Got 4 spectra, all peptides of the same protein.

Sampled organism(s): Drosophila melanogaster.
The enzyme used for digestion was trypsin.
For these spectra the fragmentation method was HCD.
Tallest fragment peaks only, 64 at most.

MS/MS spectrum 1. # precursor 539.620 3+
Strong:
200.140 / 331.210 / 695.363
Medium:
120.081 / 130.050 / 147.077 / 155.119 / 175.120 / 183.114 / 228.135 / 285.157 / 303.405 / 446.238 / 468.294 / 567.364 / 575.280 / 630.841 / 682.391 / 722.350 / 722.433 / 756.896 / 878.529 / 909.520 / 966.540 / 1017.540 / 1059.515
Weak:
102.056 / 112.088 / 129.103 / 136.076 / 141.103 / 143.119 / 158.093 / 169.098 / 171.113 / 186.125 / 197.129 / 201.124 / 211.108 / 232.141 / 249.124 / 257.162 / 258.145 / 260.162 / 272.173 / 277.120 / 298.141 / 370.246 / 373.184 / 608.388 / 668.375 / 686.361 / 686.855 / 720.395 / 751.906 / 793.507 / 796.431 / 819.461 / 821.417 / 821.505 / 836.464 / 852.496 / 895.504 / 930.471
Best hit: NLESRPVVFEDVGR
Assignment confidence: firm, 99%
Competing matches: nothing close
Peaks accounted for:
175.120	y1
232.141	y2
331.210	y3
446.238	y4
575.280	y5
722.350	y6
821.417	y7
1017.540	y9
630.841	y11^2+
695.363	y12^2+
751.906	y13^2+
228.135	b2
796.431	b7
895.504	b8
158.093	y1-NH3
686.361	y12-H2O^2+
686.855	y12-NH3^2+
211.108	b2-NH3
200.140	a2
197.129	int(PV)
249.124	int(FE-CO)
277.120	int(FE)
373.184	int(ESR)
102.056	imm. E
112.088	imm. R-NH3
120.081	imm. F

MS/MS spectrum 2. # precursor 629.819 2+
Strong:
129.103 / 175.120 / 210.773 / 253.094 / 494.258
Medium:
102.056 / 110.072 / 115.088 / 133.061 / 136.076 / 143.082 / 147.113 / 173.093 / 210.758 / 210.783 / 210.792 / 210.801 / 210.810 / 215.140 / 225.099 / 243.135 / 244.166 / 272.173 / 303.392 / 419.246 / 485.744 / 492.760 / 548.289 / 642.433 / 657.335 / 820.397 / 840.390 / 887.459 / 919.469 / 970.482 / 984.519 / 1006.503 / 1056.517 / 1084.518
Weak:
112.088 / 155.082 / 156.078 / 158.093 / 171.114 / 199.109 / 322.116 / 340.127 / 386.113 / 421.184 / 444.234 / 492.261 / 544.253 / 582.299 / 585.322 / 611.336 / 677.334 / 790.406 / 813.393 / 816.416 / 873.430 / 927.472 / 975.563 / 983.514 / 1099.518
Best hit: AAEPGREELMR
Assignment confidence: firm, 99%
Competing matches: nothing close
Peaks accounted for:
175.120	y1
419.246	y3
548.289	y4
677.334	y5
494.258	y8^2+
143.082	b2
582.299	b6
840.390	b8
1084.518	b10
158.093	y1-NH3
873.430	y7-NH3
970.482	y8-NH3
485.744	y8-NH3^2+
1099.518	y9-NH3
115.088	a2
1056.517	a10
102.056	imm. E
112.088	imm. R-NH3

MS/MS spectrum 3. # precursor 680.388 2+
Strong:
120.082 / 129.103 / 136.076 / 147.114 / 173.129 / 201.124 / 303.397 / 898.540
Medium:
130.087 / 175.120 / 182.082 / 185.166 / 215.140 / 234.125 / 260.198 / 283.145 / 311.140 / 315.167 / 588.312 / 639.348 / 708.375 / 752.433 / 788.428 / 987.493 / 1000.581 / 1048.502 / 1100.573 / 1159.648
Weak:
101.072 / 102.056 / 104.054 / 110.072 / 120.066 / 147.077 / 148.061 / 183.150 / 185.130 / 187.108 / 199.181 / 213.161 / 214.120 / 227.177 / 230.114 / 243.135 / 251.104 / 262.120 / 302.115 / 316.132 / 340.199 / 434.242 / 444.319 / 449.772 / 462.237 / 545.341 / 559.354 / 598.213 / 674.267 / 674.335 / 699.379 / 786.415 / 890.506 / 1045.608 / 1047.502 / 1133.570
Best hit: TVNFPNKDAILK
Assignment confidence: firm, 99%
Competing matches: nothing close
Peaks accounted for:
147.114	y1
260.198	y2
444.319	y4
898.540	y8
449.772	y8^2+
1045.608	y9
1159.648	y10
201.124	b2
315.167	b3
462.237	b4
987.493	b9
1100.573	b10
129.103	y1-H2O
130.087	y1-NH3
173.129	a2
434.242	a4
185.130	int(AI)
199.181	int(IL-CO)
214.120	int(VN)
227.177	int(IL)
234.125	int(NF-CO)
262.120	int(NF)
340.199	int(PNK)
639.348	int(PNKDAI)
120.082	imm. F

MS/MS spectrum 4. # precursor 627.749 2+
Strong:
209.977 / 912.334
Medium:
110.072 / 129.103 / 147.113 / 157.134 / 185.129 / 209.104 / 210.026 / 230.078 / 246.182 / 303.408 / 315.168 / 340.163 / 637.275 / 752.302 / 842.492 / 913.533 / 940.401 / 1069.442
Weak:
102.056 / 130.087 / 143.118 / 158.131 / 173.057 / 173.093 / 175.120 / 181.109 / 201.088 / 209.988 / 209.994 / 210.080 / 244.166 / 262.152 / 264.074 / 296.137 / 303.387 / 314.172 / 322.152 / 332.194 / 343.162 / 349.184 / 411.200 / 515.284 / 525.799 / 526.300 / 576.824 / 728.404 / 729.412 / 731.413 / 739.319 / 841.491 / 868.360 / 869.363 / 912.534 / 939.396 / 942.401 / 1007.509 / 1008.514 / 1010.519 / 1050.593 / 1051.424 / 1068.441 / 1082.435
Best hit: N(deam)GGIC(cam)DC(cam)QSSR
Assignment confidence: firm, 98%
Competing matches: nothing close
Peaks accounted for:
175.120	y1
262.152	y2
349.184	y3
637.275	y5
752.302	y6
912.334	y7
1082.435	y9
173.057	b2
230.078	b3
343.162	b4
315.168	a4

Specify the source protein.
Mitochondrial-processing peptidase subunit alpha (Mppa, Q7K3W2).

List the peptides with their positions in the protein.
TVNFPNKDAILK (147-158), NGGICDCQSSR (163-173), AAEPGREELMR (446-456), NLESRPVVFEDVGR (468-481).

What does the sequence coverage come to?
They cover 9% of the protein, 48 of its 556 residues.